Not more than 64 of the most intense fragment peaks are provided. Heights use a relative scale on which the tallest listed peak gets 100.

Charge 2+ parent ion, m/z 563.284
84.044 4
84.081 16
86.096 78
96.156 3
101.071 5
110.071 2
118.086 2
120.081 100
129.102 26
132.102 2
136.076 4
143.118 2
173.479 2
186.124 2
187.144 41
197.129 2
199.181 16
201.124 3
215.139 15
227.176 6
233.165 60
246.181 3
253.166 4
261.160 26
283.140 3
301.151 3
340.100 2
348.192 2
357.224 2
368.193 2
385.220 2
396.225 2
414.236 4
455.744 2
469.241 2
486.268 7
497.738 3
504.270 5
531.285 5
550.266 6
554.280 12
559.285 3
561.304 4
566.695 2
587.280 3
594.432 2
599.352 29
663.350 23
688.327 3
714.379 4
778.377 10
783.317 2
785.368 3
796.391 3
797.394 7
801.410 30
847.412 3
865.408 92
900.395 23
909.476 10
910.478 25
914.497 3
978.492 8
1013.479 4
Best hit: FLSDLRDM(+15.99)L
ID confidence: 99%
Could also be: none found
Modified residues: oxidation on M8
Chemical formula: C49H80N12O16S
Share of listed intensity explained: 66%
Backbone bonds with an ion: 6 of 8
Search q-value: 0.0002
Protein's organism: Homo sapiens
Peaks accounted for:
120.081: immonium F
865.408: y7+
86.096: immonium L/I
233.165: a2+
801.410: y7-CH4SO+
599.352: y5-CH4SO+
261.160: b2+
663.350: y5+
215.139: y2-CH4SO+
554.280: precursor-H2O++
778.377: y6+
978.492: y8+
486.268: y4-CH4SO+
550.266: y4+
531.285: precursor-CH4SO++
714.379: y6-CH4SO+
914.497: y8-CH4SO+
201.124: int. LS
497.738: b8++
132.102: y1+
385.220: int. DLR
348.192: b3+

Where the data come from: The biological material was derived from Homo sapiens. Recorded for this sample: run type: fraction series; strain: SK-N-MC expressing HLA-A*02:01; material: cells; health: Ewing sarcoma; treatment: interferon gamma; dose: 100 IU/mL; time: 24 h; extract: HLA class I peptides (bb7.2 immunoprecipitation); fraction: 3. The peptides under study were measured in the absence of a protease digestion step. Recorded with HCD fragmentation (instrument: Orbitrap Fusion).